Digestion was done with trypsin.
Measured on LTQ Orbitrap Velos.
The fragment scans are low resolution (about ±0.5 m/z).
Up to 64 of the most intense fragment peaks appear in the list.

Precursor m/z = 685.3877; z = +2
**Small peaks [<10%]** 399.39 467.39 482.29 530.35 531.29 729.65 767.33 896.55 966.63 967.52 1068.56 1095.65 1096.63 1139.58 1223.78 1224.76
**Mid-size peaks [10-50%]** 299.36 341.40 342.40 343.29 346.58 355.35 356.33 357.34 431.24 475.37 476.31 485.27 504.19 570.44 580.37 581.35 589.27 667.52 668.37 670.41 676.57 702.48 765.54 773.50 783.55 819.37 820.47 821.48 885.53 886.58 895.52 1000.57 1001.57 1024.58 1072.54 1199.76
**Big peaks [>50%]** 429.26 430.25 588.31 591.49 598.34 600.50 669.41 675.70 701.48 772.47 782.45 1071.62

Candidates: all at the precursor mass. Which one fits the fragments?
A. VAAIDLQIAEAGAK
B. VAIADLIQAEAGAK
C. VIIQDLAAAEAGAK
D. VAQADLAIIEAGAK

D fits best. Matched b and y ions per candidate: 9 for A, 9 for B, 6 for C and 19 for D.

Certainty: 99%
Assigned peaks: y5 at 475.37, y5 iso1 at 476.31, b5 at 485.27, b6-H2O at 580.37, b6-NH3 at 581.35, y6 at 588.31, y6 iso1 at 589.27, b6 at 598.34, y12^2 at 600.50, b7 at 669.41, b7 iso1 at 670.41, y7 at 701.48, y7 iso1 at 702.48, y8 at 772.47, y8 iso1 at 773.50, b8 at 782.45, b8 iso1 at 783.55, y9 at 885.53, y9 iso1 at 886.58, b9 at 895.52, b9 iso1 at 896.55, y10 at 1000.57, y10 iso1 at 1001.57, b10 at 1024.58, y11 at 1071.62, y11 iso1 at 1072.54, b11 at 1095.65, y12 at 1199.76, b13 at 1223.78, b13 iso1 at 1224.76